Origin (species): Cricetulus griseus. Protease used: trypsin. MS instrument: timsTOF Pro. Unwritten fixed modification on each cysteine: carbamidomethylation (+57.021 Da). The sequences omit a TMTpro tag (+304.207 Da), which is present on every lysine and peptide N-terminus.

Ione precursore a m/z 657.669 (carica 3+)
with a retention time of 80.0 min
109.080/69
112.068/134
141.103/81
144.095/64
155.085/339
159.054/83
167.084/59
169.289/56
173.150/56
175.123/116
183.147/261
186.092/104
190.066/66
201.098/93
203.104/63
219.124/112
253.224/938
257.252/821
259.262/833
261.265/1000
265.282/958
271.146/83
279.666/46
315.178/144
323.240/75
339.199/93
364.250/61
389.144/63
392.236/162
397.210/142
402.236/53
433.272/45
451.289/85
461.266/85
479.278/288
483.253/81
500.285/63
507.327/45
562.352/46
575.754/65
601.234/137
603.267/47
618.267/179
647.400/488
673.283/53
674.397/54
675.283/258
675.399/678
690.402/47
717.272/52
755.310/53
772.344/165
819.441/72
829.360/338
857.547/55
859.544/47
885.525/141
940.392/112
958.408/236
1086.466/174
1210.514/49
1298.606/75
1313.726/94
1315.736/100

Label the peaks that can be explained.
* 618.267 = y5
* 675.283 = y6
* 772.344 = y7
* 829.360 = y8
* 958.408 = y9
* 1086.466 = y10
* 479.278 = b2
* 675.399 = b4
* 885.525 = b6
* 601.234 = y5-NH3
* 755.310 = y7-NH3
* 940.392 = y9-H2O
* 461.266 = b2-H2O
* 364.250 = a1
* 451.289 = a2
* 647.400 = a4

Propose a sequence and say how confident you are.
SSPVPLQEGPGPEGCR (almost certain)

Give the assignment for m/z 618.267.
m/z 618.267 = y5; the last 5 residues (PEGCR), charge 1+.